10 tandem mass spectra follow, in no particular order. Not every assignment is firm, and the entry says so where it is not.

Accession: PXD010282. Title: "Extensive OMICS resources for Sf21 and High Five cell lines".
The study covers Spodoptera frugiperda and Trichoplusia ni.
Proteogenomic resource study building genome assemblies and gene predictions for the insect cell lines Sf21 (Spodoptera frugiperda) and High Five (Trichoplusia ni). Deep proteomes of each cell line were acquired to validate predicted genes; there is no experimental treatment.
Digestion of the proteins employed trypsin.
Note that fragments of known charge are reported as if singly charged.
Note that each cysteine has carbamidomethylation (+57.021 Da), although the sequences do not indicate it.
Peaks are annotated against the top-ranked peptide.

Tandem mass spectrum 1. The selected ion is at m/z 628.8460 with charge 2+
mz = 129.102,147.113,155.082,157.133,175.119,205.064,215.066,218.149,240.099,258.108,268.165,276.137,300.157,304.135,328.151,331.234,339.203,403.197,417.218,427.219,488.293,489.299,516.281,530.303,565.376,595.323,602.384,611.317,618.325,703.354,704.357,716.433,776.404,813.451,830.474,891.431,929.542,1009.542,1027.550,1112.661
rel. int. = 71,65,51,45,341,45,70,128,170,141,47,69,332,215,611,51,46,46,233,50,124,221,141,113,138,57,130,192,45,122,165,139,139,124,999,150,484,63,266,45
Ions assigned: [(147.113, "y1"), (218.149, "y2"), (331.234, "y3"), (489.299, "y5"), (602.384, "y6"), (716.433, "y7"), (830.474, "y8"), (929.542, "y9"), (215.066, "b2"), (328.151, "b3"), (427.219, "b4"), (129.102, "y1-H2O"), (813.451, "y8-NH3"), (300.157, "a3")]
Best candidate: (+27.99)-ADLVNNLGTIAK
Confidence: probable
Calculated monoisotopic mass: 1255.6772 Da
Cleavages seen: 9 of 11
Order taken from the database: A1-D2, G8-T9

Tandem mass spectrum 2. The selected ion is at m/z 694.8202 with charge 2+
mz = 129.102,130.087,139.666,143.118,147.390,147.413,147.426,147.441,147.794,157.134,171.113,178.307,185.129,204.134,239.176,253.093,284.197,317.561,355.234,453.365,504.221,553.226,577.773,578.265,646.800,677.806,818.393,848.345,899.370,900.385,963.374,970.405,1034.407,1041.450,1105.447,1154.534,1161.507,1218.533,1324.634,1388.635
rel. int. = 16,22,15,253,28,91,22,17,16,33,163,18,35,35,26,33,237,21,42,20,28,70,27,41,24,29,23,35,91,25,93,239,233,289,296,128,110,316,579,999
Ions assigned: [(204.134, "y2"), (848.345, "y8"), (963.374, "y9"), (1034.407, "y10"), (1105.447, "y11"), (553.226, "y11 2+"), (1218.533, "y12"), (171.113, "b2"), (284.197, "b3"), (355.234, "b4"), (129.102, "y1-H2O"), (130.087, "y1-NH3"), (899.370, "y9-CH4SO"), (970.405, "y10-CH4SO"), (1041.450, "y11-CH4SO"), (1154.534, "y12-CH4SO"), (143.118, "a2"), (1388.635, "p")]
Best candidate: GILAADESTGTM(+15.99)GK with a sodium ion in place of a proton (+21.982 Da); the site is not settled
Confidence: uncertain

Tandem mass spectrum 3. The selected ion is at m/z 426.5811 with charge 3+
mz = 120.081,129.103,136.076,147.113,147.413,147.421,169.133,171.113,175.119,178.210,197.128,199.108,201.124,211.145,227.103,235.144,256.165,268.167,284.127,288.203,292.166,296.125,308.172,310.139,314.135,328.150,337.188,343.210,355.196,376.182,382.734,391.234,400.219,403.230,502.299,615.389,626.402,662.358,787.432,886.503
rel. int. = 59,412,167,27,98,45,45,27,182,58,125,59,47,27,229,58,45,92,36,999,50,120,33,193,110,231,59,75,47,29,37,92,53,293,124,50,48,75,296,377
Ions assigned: [(175.119, "y1"), (288.203, "y2"), (403.230, "y3"), (502.299, "y4"), (615.389, "y5"), (787.432, "y7"), (886.503, "y8"), (391.234, "b3"), (662.358, "b6"), (235.144, "a2"), (292.166, "internal YK"), (400.219, "internal KVGD"), (136.076, "imm(Y)")]
Best candidate: VYKVGDIVDIR at M+1
Confidence: secure
Calculated monoisotopic mass: 1275.7187 Da
Cleavages seen: 7 of 10
Order taken from the database: V1-K3, G5-D6

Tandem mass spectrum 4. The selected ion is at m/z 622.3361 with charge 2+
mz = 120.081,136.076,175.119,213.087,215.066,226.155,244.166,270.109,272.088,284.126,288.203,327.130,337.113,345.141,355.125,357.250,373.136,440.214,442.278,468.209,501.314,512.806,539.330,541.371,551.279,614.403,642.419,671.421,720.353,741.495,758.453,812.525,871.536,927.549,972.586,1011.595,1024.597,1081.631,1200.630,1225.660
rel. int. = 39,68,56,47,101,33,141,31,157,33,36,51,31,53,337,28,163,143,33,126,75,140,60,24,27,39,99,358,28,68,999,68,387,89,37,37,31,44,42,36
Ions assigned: [(175.119, "y1"), (288.203, "y2"), (501.314, "y4"), (614.403, "y5"), (671.421, "y6"), (758.453, "y7"), (871.536, "y8"), (972.586, "y9"), (215.066, "b2"), (272.088, "b3"), (373.136, "b4"), (1011.595, "y10-H2O"), (355.125, "b4-H2O"), (468.209, "b5-H2O"), (345.141, "a4")]
Best candidate: (+27.99)-DAGTISGLNVLR
Confidence: probable
Calculated monoisotopic mass: 1242.6568 Da
Cleavages seen: 9 of 11
Order taken from the database: D1-A2, N9-V10

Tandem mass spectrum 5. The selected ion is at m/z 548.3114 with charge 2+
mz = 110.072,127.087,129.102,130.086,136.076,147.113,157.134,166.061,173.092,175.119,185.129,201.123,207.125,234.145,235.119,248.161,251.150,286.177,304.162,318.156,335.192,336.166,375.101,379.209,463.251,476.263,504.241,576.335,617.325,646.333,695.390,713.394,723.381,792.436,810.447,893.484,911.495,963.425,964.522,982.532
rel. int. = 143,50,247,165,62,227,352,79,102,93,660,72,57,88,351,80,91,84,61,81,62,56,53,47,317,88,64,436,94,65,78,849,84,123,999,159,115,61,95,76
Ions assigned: [(147.113, "y1"), (248.161, "y2"), (335.192, "y3"), (463.251, "y5"), (576.335, "y6"), (713.394, "y7"), (810.447, "y8"), (911.495, "y9"), (982.532, "y10"), (185.129, "b2"), (286.177, "b3"), (129.102, "y1-H2O"), (130.086, "y1-NH3"), (695.390, "y7-H2O"), (792.436, "y8-H2O"), (893.484, "y9-H2O"), (964.522, "y10-H2O"), (157.134, "a2"), (173.092, "internal AT"), (207.125, "internal PH-CO"), (235.119, "internal PH"), (251.150, "internal HL"), (318.156, "internal TPH-H2O"), (336.166, "internal TPH"), (379.209, "internal HLGA"), (476.263, "internal PHLGA"), (110.072, "imm(H)")]
Best candidate: IATPHLGASTK
Confidence: secure
Calculated monoisotopic mass: 1094.6084 Da
Cleavages seen: 9 of 10
Cleavage: one end was not made by the enzyme
Order taken from the database: G7-A8

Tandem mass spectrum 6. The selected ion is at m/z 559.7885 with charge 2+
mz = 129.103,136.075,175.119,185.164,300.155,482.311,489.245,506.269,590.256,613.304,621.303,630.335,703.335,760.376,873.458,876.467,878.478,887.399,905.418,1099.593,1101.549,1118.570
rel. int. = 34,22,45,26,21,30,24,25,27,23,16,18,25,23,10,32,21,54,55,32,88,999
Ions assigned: [(175.119, "y1"), (506.269, "y3"), (621.303, "y4"), (613.304, "b5"), (489.245, "y3-NH3"), (760.376, "y5-NH3"), (873.458, "y6-NH3"), (1118.570, "p")]
Best candidate: NNLRDW(+31.99)LR
Confidence: uncertain

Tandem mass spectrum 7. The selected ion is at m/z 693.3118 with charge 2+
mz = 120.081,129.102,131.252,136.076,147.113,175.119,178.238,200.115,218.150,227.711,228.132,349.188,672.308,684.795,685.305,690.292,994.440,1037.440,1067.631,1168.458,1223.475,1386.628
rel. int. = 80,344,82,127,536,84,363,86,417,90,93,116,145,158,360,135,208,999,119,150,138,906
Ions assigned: [(147.113, "y1"), (218.150, "y2"), (349.188, "y3"), (200.115, "b1"), (690.292, "b5"), (1037.440, "b8"), (1168.458, "b9"), (129.102, "y1-H2O"), (684.795, "p-NH3 2+"), (120.081, "imm(F)"), (136.076, "imm(Y)")]
Best candidate: (+43.01)-RPDDYFAEMAK
Confidence: favoured

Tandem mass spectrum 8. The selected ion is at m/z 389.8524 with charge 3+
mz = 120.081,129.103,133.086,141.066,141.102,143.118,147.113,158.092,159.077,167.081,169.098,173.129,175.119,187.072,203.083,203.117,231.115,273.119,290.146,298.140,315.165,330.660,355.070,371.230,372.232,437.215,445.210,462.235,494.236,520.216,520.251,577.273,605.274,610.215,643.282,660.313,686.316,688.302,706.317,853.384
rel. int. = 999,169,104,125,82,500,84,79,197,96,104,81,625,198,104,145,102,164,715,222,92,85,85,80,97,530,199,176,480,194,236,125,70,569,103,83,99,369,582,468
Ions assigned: [(175.119, "y1"), (290.146, "y2"), (437.215, "y3"), (494.236, "y4"), (577.273, "y5"), (706.317, "y6"), (853.384, "y7"), (315.165, "b3"), (462.235, "b4"), (158.092, "y1-NH3"), (273.119, "y2-NH3"), (688.302, "y6-H2O"), (169.098, "b2-NH3"), (298.140, "b3-NH3"), (445.210, "b4-NH3"), (141.066, "internal T(-18.01)G"), (159.077, "internal GE-CO"), (187.072, "internal GE"), (120.081, "imm(F)")]
Best candidate: KGEFET(-18.01)GFDR
Confidence: probable
Calculated monoisotopic mass: 1166.5356 Da
Cleavages seen: 7 of 9
Order taken from the database: K1-E3

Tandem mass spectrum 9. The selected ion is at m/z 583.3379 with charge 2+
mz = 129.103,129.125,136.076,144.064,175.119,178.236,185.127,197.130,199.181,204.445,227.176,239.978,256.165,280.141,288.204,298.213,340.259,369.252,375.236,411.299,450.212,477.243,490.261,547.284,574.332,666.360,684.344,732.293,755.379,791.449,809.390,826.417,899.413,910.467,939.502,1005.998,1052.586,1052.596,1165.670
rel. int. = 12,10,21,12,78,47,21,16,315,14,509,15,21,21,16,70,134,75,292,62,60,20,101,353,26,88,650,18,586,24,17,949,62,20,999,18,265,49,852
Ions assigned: [(175.119, "y1"), (288.204, "y2"), (375.236, "y3"), (490.261, "y4"), (547.284, "y5"), (684.344, "y6"), (755.379, "y7"), (826.417, "y8"), (939.502, "y9"), (1052.586, "y10"), (227.176, "b2"), (340.259, "b3"), (411.299, "b4"), (791.449, "b8"), (809.390, "y8-NH3"), (199.181, "a2"), (574.332, "p-H2O 2+"), (1165.670, "p"), (185.127, "internal IA"), (256.165, "internal IAA"), (280.141, "internal AAH"), (298.213, "internal IIA"), (369.252, "internal IIAA")]
Best candidate: IIIAAHGN(+0.98)SLR
Confidence: uncertain
Other possibilities: ILIAAHGN(+0.98)SLR (uncertain)

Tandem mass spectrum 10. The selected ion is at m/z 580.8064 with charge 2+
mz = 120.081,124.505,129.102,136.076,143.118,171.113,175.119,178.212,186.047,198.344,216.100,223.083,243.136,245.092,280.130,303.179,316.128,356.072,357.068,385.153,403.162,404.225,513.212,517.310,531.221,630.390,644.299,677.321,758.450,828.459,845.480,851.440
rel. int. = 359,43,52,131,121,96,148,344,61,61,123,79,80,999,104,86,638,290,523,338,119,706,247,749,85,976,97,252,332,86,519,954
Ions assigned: [(175.119, "y1"), (303.179, "y2"), (404.225, "y3"), (517.310, "y4"), (630.390, "y5"), (758.450, "y6"), (845.480, "y7"), (245.092, "b2"), (316.128, "b3"), (403.162, "b4"), (531.221, "b5"), (644.299, "b6"), (828.459, "y7-NH3"), (385.153, "b4-H2O"), (513.212, "b5-H2O"), (216.100, "internal SQ"), (120.081, "imm(F)")]
Best candidate: FN(-17.03)ASQLITQR
Confidence: favoured